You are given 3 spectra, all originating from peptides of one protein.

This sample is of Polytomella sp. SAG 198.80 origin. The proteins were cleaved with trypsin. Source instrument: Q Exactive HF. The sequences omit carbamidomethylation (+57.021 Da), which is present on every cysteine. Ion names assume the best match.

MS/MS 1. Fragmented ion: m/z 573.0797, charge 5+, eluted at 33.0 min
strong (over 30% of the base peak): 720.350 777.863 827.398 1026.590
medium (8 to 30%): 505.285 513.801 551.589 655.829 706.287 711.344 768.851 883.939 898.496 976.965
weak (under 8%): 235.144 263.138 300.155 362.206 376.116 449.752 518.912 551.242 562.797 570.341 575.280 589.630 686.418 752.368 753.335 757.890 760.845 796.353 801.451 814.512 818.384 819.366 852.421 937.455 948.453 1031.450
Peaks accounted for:
| m/z | ion |
|---|---|
| 505.285 | y(8)²⁺ |
| 562.797 | y(9)²⁺ +D |
| 655.829 | y(11)²⁺ +GE |
| 720.350 | y(12)²⁺ +E |
| 777.863 | y(13)²⁺ +D |
| 518.912 | y(13)³⁺ |
| 827.398 | y(14)²⁺ +V |
| 883.939 | y(15)²⁺ +L |
| 589.630 | y(15)³⁺ |
| 948.453 | y(16)²⁺ +E |
| 976.965 | y(17)²⁺ +G |
| 263.138 | b(2) +YV |
| 362.206 | b(3) +V |
| 796.353 | b(7) |
| 711.344 | y(12)-H2O²⁺ |
| 768.851 | y(13)-H2O²⁺ |
| 235.144 | a(2) |
| 300.155 | internal LGE |
Candidate peptides:
* YVVMSTDLGELVDEGEDNRHKVEAR, almost certain

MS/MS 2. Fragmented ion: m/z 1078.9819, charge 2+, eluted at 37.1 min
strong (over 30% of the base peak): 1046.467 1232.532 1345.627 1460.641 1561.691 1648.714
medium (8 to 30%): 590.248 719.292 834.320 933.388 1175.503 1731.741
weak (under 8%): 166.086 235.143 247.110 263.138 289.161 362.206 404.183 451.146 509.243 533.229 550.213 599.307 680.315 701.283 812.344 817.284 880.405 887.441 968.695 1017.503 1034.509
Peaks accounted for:
| m/z | ion |
|---|---|
| 289.161 | y(2) +NR |
| 404.183 | y(3) +D |
| 533.229 | y(4) +E |
| 590.248 | y(5) +G |
| 719.292 | y(6) +E |
| 834.320 | y(7) +D |
| 933.388 | y(8) +V |
| 1046.467 | y(9) +L |
| 1175.503 | y(10) +E |
| 1232.532 | y(11) +G |
| 1345.627 | y(12) +L |
| 1460.641 | y(13) +D |
| 1561.691 | y(14) +T |
| 1648.714 | y(15) +S |
| 263.138 | b(2) +YV |
| 362.206 | b(3) +V |
| 509.243 | b(4) +M[Oxidation] |
| 812.344 | b(7) +STD |
| 701.283 | y(6)-H2O |
| 817.284 | y(7)-NH3 |
| 235.143 | a(2) |
| 247.110 | internal VM[Oxidation] |
| 451.146 | internal M[Oxidation]STD |
Candidate peptides:
* YVVM[Oxidation]STDLGELVDEGEDNR, almost certain

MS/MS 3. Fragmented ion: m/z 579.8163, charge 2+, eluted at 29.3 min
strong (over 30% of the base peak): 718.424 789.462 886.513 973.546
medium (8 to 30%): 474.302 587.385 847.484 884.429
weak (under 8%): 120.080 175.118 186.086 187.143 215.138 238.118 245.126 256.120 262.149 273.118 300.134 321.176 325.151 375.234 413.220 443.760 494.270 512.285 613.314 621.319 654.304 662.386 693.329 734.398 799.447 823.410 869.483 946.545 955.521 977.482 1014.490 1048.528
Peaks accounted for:
| m/z | ion |
|---|---|
| 175.118 | y(1) +R |
| 262.149 | y(2) +S |
| 375.234 | y(3) +L |
| 474.302 | y(4) +V |
| 587.385 | y(5) +L |
| 718.424 | y(6) +M |
| 789.462 | y(7) +A |
| 886.513 | y(8) +P |
| 443.760 | y(8)²⁺ |
| 973.546 | y(9) +S |
| 186.086 | b(2) +AN |
| 273.118 | b(3) +S |
| 869.483 | y(8)-NH3 |
| 245.126 | a(3) |
| 300.134 | internal PAM |
| 413.220 | internal PAML |
| 512.285 | internal PAMLV |
Candidate peptides:
* ANSPAMLVLSR, almost certain

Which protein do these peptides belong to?
UspA domain-containing protein (PPAR00522_LOCUS14004, A0A7S0VC41, Polytomella parva).

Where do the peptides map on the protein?
YVVMSTDLGELVDEGEDNR (44-62), YVVMSTDLGELVDEGEDNRHKVEAR (44-68), ANSPAMLVLSR (110-120).

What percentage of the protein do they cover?
Covered residues: 36/165 (22%).